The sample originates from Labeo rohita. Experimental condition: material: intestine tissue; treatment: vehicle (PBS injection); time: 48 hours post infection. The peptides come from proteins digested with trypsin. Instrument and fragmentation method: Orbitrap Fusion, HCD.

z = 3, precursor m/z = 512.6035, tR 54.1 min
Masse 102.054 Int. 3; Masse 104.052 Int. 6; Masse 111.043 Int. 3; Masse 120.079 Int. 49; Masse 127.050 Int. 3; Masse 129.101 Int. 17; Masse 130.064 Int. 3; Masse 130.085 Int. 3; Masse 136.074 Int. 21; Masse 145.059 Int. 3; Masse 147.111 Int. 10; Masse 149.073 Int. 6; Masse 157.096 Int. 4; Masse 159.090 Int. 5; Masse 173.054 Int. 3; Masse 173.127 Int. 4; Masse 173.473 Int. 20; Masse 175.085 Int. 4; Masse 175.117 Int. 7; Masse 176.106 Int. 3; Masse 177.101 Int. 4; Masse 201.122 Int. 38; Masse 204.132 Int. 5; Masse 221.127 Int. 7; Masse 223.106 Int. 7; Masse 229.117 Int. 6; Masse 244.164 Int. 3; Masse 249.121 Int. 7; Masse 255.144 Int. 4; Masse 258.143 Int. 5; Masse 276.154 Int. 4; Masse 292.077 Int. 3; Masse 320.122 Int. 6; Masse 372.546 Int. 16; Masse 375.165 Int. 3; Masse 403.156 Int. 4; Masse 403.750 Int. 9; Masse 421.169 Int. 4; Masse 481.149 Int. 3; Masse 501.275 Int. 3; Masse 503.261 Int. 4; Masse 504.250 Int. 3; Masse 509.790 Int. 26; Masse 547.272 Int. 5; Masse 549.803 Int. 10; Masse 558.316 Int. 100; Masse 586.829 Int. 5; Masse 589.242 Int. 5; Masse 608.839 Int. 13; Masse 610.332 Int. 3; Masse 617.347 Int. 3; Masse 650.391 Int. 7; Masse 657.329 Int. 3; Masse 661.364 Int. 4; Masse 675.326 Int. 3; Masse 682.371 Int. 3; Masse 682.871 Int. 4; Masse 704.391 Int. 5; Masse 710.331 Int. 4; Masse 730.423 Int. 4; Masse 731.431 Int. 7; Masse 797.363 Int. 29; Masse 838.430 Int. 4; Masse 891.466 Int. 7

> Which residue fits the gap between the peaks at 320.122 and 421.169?
Gap: 101.047 | Match: threonine (T) | Residue mass: 101.048

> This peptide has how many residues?
14 amino acid residues.

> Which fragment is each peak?
175.117 [y(1)], 650.391 [y(6)], 403.750 [y(7)^2], 509.790 [y(9)^2], 558.316 [y(10)^2], 608.839 [y(11)^2], 682.371 [y(12)^2], 173.054 [b(2)], 320.122 [b(3)], 421.169 [b(4)], 255.144 [y(2)-NH3], 501.275 [y(9)-NH3^2], 549.803 [y(10)-NH3^2], 403.156 [b(4)-H2O], 145.059 [a(2)], 221.127 [internal FT-CO], 249.121 [internal FT], 120.079 [imm F], 682.871 [y(12)^2 iso1]

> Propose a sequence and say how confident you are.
{"GDFTPPDRPPALPR": 0.99}